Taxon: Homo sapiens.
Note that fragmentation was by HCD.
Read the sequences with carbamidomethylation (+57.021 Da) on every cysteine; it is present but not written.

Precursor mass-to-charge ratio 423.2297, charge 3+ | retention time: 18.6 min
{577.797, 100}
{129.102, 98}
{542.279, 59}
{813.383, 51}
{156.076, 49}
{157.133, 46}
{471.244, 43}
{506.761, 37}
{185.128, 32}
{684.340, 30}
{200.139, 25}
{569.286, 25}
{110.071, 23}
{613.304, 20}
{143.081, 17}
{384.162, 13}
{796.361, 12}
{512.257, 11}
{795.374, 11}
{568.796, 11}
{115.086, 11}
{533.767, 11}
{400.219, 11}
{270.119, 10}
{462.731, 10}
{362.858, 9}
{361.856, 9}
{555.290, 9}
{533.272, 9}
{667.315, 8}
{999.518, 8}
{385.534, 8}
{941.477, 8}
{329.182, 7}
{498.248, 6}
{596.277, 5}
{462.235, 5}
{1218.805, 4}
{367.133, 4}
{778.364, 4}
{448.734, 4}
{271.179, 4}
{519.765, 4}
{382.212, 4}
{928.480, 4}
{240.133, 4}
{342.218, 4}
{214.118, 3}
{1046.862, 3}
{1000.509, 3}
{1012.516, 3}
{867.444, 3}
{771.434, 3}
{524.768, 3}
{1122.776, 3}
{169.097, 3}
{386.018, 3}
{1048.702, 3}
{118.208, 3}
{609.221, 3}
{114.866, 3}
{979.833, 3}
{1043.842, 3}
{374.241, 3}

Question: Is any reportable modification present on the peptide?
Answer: No modifications to list.

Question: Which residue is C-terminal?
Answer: Residue: histidine (H).

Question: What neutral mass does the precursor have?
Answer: (m/z − 1.00728) × 3 = 1266.667 Da.

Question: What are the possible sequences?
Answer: IAAAKEATKNNH - 0.99

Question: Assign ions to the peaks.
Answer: 577.80 -> y11(2+), 542.28 -> y10(2+), 813.38 -> y7, 156.08 -> y1, 157.13 -> a2, 471.24 -> y8(2+), 506.76 -> y9(2+), 185.13 -> b2, 684.34 -> y6, 200.14 -> internal AK, 569.29 -> y11-NH3(2+), 110.07 -> imm. H, 613.30 -> y5, 143.08 -> internal AA, 384.16 -> y3, 796.36 -> y7-NH3, 512.26 -> y4, 795.37 -> y7-H2O, 568.80 -> y11-H2O(2+), 115.09 -> internal AA-CO, 533.77 -> y10-NH3(2+), 400.22 -> internal AAKE, 270.12 -> y2, 462.73 -> y8-NH3(2+), 361.86 -> y10(3+), 533.27 -> y10-H2O(2+), 667.32 -> y6-NH3, 385.53 -> y11(3+), 941.48 -> y8, 329.18 -> internal AKE, 498.25 -> y9-NH3(2+), 596.28 -> y5-NH3, 462.24 -> y8-H2O(2+), 367.13 -> y3-NH3, 214.12 -> internal AAA, 1012.52 -> y9